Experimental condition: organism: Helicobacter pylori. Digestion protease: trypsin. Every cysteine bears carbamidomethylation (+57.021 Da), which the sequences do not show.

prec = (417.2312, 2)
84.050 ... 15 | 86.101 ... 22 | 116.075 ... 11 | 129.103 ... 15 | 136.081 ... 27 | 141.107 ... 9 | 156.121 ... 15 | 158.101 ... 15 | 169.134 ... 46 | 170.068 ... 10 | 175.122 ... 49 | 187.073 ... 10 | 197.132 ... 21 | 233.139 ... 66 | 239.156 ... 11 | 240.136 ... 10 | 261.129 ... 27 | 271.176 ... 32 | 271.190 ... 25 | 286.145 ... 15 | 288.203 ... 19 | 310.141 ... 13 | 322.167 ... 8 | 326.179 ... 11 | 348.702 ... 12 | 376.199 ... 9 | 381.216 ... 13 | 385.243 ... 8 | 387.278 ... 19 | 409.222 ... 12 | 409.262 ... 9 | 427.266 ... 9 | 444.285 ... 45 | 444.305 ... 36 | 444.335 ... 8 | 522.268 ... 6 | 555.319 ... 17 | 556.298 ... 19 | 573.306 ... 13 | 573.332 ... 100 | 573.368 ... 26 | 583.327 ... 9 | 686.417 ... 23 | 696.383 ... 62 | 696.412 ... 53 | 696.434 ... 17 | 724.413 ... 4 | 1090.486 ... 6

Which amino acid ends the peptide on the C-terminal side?
Arginine, i.e. R.

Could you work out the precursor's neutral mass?
By the relation M = (m/z − 1.00728) × 2, M is 832.448 Da.

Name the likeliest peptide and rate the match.
M[Oxidation]LEGVIR
Certainty: 99%

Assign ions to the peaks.
573.332 [y5], 175.122 [y1], 444.285 [y4], 271.176 [y2-NH3], 261.129 [b2], 686.417 [y6], 387.278 [y3], 556.298 [y5-NH3], 288.203 [y2], 555.319 [y5-H2O], 427.266 [y4-NH3]

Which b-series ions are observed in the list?
b2.